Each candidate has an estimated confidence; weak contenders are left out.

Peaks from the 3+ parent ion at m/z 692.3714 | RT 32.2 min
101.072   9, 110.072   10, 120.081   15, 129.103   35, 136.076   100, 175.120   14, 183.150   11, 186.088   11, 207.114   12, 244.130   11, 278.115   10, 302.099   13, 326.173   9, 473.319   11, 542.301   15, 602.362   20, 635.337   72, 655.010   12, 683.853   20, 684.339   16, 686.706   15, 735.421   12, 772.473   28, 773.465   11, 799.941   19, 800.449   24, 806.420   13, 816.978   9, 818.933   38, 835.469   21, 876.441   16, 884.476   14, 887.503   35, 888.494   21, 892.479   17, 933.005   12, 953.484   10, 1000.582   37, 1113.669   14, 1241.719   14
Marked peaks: 473.319 [y4]; 602.362 [y5]; 772.473 [y7]; 887.503 [y8]; 1000.582 [y9]; 1113.669 [y10]; 1241.719 [y11]; 735.421 [y13^2+]; 799.941 [y14^2+]; 835.469 [y15^2+]; 892.479 [y16^2+]; 129.103 [y1-H2O]; 101.072 [a2]; 186.088 [int(NA)]; 278.115 [int(YN)]; 136.076 [immonium Y]; 800.449 [y14^2+ 13C]
Interpretation: AGYNAEDIQILDGLEAVRK
Assignment confidence: almost certain, 99%
Modifications: none | Elemental formula: C90H147N25O31 | Protein match: DNA topoisomerase (ATP-hydrolyzing) (DEACI_2839, A0A8S0WH31) | Protein positions: 2-20 | Protein's organism: Acididesulfobacillus acetoxydans | Precursor neutral mass: 2074.092 Da | Order taken from the database: A1-Y3, D7-I8, G13-L14, A16-K19

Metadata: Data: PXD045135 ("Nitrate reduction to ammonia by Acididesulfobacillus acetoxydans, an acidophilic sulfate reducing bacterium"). The origin of the sample is Acididesulfobacillus acetoxydans. Sample details: strain: DSM 29876; material: cells; medium: anoxic basal medium with glycerol and yeast extract; time: mid-exponential phase; treatment: sulfate as electron acceptor (20 mM sulfate). Proteins were proteolysed with trypsin. Spectra from Orbitrap Exploris 480, fragmentation method HCD.